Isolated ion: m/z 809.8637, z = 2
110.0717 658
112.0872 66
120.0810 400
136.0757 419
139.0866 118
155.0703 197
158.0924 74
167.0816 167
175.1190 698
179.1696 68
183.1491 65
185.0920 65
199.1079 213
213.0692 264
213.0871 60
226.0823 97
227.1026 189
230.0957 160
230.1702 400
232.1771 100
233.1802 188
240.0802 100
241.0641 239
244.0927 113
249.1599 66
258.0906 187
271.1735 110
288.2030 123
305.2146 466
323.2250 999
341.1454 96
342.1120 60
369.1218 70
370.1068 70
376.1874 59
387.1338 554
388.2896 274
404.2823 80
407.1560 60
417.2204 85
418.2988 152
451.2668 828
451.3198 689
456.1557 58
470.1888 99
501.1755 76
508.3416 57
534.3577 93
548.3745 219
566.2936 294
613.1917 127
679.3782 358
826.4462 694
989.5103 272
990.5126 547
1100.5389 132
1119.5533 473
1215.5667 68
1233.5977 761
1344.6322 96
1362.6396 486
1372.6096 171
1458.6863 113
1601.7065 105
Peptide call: C[Carbamidomethyl]PENEYFLDYIR (0.99)
PTMs: carbamidomethylation on C1; Mass error: -0.3 ppm; Share of listed intensity explained: 40%; Bonds covered: 11 of 11; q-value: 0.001
Ions assigned: Imm-R-17 (112.09) | Imm-F (120.08) | Imm-Y (136.08) | y1-17 (158.09) | y1 (175.12) | a2 (230.10) | b2-18 (240.08) | b2 (258.09) | y2-17 (271.17) | y2 (288.20) | internal-PEN (341.15) | b3-18 (369.12) | internal-FLD (376.19) | b3 (387.13) | internal-NEY (407.16) | y3 (451.27) | internal-PENE (470.19) | b4 (501.18) | y4 (566.29) | b5-17 (613.19) | y5 (679.38) | y6 (826.45) | y7 (989.51) | y8-18 (1100.54) | y9-17 (1215.57) | y11 (1458.69)

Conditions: Species: Python bivittatus. Sample details: material: heart ventricle tissue; mixed: pooled feeding timepoints (TMT multiplex). The enzyme used for digestion was trypsin. Acquisition instrument: Q Exactive HF-X. The peak lists were processed by MaxQuant, which moves fragments of known charge to their 1+ m/z.